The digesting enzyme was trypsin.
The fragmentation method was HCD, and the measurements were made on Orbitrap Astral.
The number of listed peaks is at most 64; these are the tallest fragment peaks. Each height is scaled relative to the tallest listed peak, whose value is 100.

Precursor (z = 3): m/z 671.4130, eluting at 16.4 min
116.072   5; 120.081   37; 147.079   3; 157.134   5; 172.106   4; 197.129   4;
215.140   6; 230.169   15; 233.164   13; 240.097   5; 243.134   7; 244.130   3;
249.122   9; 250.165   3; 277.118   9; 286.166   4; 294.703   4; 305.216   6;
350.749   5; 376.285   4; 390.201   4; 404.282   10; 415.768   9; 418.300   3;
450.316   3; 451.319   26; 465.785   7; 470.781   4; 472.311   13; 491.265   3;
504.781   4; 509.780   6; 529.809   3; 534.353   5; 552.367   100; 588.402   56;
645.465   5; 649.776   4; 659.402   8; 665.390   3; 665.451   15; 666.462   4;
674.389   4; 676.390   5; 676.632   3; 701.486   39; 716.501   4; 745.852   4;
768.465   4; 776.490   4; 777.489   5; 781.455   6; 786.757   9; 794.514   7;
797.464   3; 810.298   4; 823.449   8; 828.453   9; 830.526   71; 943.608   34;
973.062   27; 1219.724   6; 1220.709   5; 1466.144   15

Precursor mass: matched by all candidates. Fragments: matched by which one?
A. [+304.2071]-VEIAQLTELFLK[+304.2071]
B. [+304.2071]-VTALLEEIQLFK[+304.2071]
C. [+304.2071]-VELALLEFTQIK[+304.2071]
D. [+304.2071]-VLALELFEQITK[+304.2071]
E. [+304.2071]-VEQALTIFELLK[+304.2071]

D, which is [+304.2071]-VLALELFEQITK[+304.2071]. Matching the b and y ions to the spectrum gives 2 for A, 2 for B, 5 for C, 9 for D and 2 for E.

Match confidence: firm
Ions assigned: y1 at 451.319, y2 at 552.367, y3 at 665.451, b1 at 404.282, b3 at 588.402, b4 at 701.486, b5 at 830.526, b6 at 943.608, b8 at 1219.724, y2-H2O at 534.353, a1 at 376.285, internal IT-H2O at 197.129, internal IT at 215.140, internal LE at 243.134, internal FE-CO at 249.122, internal FE at 277.118, internal ELF at 390.201, imm F at 120.081, tag ion at 305.216